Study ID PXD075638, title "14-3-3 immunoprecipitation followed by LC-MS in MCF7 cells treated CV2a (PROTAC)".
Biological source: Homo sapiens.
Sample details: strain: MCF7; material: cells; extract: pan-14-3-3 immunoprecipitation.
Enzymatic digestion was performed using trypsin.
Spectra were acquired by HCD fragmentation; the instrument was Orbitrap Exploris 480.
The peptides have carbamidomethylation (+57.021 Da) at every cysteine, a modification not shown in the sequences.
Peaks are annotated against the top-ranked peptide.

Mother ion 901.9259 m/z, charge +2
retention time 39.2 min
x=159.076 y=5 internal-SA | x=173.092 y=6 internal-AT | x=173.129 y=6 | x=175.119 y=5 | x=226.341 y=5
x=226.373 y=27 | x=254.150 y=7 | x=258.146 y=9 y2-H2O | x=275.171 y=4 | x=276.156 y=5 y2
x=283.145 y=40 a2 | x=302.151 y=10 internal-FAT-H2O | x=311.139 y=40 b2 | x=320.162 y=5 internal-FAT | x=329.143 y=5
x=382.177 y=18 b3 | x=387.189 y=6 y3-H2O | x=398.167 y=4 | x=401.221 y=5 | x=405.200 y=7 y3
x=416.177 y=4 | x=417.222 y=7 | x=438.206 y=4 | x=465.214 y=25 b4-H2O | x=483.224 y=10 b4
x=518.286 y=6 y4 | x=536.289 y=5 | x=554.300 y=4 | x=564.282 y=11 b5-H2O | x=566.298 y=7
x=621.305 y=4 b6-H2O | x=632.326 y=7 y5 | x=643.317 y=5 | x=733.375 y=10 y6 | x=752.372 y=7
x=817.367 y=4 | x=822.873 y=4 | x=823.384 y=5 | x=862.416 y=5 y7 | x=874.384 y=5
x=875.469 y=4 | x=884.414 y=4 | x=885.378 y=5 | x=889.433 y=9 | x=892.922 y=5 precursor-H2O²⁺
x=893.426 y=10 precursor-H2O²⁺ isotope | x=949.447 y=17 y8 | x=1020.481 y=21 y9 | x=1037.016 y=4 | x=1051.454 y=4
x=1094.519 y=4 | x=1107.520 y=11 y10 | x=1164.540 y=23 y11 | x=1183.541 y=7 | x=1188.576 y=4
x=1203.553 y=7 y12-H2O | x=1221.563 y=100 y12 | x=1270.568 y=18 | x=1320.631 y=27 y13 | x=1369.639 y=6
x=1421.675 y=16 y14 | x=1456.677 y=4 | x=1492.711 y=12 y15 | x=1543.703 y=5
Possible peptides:
#1 YFATVGGSASETNIEEK: 99%
PTMs: none | Monoisotopic mass: 1801.8370 Da | Mass error: +0.1 ppm